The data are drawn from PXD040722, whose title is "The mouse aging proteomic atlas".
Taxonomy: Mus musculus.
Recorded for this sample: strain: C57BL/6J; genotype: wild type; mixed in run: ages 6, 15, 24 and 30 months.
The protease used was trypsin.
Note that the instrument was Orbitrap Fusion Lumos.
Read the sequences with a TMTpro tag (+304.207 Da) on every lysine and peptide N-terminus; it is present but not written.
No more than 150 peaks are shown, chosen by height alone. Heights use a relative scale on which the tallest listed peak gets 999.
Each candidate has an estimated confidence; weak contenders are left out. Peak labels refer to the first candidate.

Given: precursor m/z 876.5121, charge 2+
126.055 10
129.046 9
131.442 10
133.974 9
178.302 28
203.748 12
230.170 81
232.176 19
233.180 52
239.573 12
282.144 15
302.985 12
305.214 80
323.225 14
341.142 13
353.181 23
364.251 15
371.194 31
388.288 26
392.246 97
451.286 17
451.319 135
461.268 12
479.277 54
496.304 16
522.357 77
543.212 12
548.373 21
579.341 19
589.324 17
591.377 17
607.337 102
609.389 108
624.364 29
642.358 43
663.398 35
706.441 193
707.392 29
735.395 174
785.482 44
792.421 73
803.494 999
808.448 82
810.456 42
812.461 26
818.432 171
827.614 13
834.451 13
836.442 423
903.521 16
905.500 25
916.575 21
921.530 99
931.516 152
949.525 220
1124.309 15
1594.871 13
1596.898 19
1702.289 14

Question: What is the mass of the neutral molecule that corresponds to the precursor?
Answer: 1751.010 Da [(m/z − 1.00728) × 2].

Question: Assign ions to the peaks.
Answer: 451.319 = y1, 522.357 = y2, 609.389 = y3, 706.441 = y4, 803.494 = y5, 916.575 = y6, 392.246 = b1, 479.277 = b2, 607.337 = b3, 735.395 = b4, 836.442 = b5, 949.525 = b6, 591.377 = y3-H2O, 785.482 = y5-H2O, 461.268 = b2-H2O, 589.324 = b3-H2O, 818.432 = b5-H2O, 931.516 = b6-H2O, 364.251 = a1, 451.286 = a2, 579.341 = a3, 808.448 = a5, 921.530 = a6, 282.144 = PPS internal, 353.181 = PPSA internal, 305.214 = whole tag

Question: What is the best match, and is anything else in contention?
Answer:
#1 SSQQTIPPSAK | very high

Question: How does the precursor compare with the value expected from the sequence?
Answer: Calculation gives m/z 876.5110, hence an error of +1.3 ppm.